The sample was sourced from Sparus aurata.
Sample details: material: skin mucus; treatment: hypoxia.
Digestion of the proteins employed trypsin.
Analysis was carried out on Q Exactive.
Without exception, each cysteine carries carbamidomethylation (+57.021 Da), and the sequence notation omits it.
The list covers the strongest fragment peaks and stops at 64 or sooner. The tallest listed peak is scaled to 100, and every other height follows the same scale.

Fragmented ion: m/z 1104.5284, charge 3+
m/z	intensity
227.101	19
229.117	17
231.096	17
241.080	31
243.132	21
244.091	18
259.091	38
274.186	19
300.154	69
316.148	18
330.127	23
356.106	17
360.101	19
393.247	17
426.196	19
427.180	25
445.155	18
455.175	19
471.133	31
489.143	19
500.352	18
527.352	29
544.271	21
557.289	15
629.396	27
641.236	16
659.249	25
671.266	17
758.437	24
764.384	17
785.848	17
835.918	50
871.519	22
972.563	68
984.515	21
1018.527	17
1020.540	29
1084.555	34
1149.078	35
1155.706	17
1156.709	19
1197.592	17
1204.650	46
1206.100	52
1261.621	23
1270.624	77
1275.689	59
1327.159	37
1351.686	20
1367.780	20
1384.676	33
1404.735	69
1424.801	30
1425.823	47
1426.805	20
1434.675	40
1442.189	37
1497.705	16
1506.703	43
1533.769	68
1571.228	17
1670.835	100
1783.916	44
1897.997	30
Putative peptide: VAEEDDLENEEAALLHEEATMTIEELLVR, 99%
Mods: none | Molecular formula: C140H227N35O55S | Error: -3.9 ppm | Cleavages seen: 22 of 28 | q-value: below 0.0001 | Neutral mass: 3310.563 Da
Ions assigned:
mz,ion
229.117,internal DL
231.096,internal EE-28
241.080,internal EE-18
243.132,internal LE
244.091,internal EN
259.091,internal EE
274.186,y2
300.154,b3
330.127,internal AEE
360.101,internal EDD
445.155,internal AEED
489.143,internal EEDD
500.352,y4
629.396,y5
641.236,b6-18
659.249,b6
758.437,y6
835.918,y14^2+
871.519,y7
972.563,y8
984.515,y17^2+
1084.555,y19^2+
1149.078,y20^2+
1197.592,y21-17^2+
1204.650,y10
1206.100,y21^2+
1261.621,y22-18^2+
1270.624,y22^2+
1275.689,y11
1327.159,y23^2+
1384.676,y24^2+
1404.735,y12
1442.189,y25^2+
1497.705,y26-18^2+
1506.703,y26^2+
1533.769,y13
1571.228,y27^2+
1670.835,y14
1783.916,y15